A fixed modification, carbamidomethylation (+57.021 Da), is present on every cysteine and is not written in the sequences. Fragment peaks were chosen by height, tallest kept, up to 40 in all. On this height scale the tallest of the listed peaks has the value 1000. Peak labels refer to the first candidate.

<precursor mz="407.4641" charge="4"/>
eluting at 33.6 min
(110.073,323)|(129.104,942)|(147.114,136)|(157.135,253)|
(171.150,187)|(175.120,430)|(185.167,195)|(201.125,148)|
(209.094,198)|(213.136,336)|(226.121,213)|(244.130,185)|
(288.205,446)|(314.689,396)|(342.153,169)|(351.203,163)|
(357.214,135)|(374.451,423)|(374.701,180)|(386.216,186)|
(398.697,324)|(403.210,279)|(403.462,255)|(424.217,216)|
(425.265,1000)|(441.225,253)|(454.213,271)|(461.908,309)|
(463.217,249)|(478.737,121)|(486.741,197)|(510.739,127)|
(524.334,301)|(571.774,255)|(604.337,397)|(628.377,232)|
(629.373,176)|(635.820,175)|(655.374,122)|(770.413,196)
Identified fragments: 110.073 [H immonium], 175.120 [y1], 213.136 [y3++], 226.121 [b2-H2O], 244.130 [b2], 288.205 [y2], 357.214 [b3], 403.210 [p-NH3++++], 403.462 [p-NH3++++ isotope], 424.217 [y10+++], 425.265 [y3], 441.225 [y7-NH3++], 461.908 [y11+++], 486.741 [b8++], 524.334 [y4], 571.774 [y9++], 635.820 [y10++], 655.374 [y5], 770.413 [y6]
Top hit: DKIKDEQDMVHIR 0.98
Modified residues: none
Molecular formula: C68H115N21O23S
Monoisotopic mass: 1625.8195 Da
Precursor error: +4.8 ppm
Explained intensity: 51%
Protein's organism: Homo sapiens

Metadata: Origin (species): Homo sapiens. Protease: trypsin. Fragmentation method: HCD.